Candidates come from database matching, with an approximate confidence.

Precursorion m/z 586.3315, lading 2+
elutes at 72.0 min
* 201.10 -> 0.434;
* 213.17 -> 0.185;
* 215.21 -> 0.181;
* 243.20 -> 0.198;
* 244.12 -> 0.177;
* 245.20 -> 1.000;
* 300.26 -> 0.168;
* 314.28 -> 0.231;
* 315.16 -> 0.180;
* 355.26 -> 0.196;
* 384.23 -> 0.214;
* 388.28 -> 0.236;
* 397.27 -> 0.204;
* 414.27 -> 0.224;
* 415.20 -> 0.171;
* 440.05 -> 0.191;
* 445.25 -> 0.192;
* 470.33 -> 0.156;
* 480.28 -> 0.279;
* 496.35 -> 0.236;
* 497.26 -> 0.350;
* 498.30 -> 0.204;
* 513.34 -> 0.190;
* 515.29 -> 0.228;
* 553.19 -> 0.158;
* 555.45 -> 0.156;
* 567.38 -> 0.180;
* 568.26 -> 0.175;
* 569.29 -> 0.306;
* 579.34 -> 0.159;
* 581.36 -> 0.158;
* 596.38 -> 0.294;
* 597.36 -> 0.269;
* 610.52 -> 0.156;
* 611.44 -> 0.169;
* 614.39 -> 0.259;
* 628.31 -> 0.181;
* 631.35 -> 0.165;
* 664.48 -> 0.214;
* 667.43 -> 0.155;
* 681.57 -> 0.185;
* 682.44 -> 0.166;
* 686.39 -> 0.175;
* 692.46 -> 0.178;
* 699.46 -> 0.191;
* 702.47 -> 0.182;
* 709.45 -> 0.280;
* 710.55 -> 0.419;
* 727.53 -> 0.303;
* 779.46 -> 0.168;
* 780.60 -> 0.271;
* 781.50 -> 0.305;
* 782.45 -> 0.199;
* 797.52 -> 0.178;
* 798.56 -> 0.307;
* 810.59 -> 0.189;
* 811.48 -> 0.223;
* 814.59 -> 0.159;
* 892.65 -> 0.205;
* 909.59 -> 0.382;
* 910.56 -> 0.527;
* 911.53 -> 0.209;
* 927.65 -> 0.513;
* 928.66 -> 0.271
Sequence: VLGNETIAELL
Confidence: confident
Other candidates: none found
PTMs: none
Calculated mass: 1170.6496 Da
Explained intensity: 40%
Residues whose order the peaks leave open: V1-L2, G3-N4
Annotation: b2 213.17, y2 245.20, b4 384.23, y4 445.25, b5-NH3 496.35, b5 513.34, b6-H2O 596.38, b6 614.39, b7-H2O 709.45, b7 727.53, b8-H2O 780.60, b8-NH3 781.50, b8-NH3 iso1 782.45, b8 798.56, b9-H2O 909.59, b9-NH3 910.56, b9-NH3 iso1 911.53, b9 927.65, b9 iso1 928.66

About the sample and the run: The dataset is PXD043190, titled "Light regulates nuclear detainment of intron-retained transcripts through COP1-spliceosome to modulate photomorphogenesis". This sample is of Arabidopsis thaliana origin. Enzymatic digestion was performed using trypsin. Recorded with HCD fragmentation (instrument: Orbitrap Fusion). Low-resolution MS/MS; allow 0.5 m/z on fragment masses.